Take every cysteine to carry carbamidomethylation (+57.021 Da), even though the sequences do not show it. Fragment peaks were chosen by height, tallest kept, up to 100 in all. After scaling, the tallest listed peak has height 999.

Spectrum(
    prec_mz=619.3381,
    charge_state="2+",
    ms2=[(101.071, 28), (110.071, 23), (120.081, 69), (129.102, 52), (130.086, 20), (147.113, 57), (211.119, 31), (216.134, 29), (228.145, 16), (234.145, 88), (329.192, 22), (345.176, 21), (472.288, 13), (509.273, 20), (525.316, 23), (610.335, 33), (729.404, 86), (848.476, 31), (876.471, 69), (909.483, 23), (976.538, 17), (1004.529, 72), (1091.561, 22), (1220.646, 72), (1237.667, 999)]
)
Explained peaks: y1+ +K (147.11); y2+ +S (234.15); y4+ +FQ (509.27); y8+ (909.48); b2+ +AR (228.15); b3+ +T (329.19); b5+ +PV (525.32); b7+ +GF (729.40); b8+ +F (876.47); b9+ +Q (1004.53); b10+ +S (1091.56); y1-H2O+ (129.10); y1-NH3+ (130.09); y2-H2O+ (216.13); y3-NH3+ (345.18); b2-NH3+ (211.12); a8+ (848.48); a9+ (976.54); parent-H2O++ (610.34); parent+ (1237.67); Q immonium (101.07); F immonium (120.08)
Candidates:
1. ARTPVGFFQSK [99%]
Elemental formula: C57H88N16O15; Calculated monoisotopic mass: 1236.6615 Da; Matched intensity: 94%; Cleavages seen: 7 of 10; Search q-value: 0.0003; Protein match: Vitellogenin (NEMVEDRAFT_v1g205229, A7S177); Location: 1284-1294; Neutral mass: 1236.662 Da; Stretches of unproven order: A1-R2, P4-V5, G6-F7

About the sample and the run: Sample from Nematostella vectensis. Peptides were generated by digestion with trypsin. The measurements were made on Q Exactive. Note that fragments of known charge are reported as if singly charged.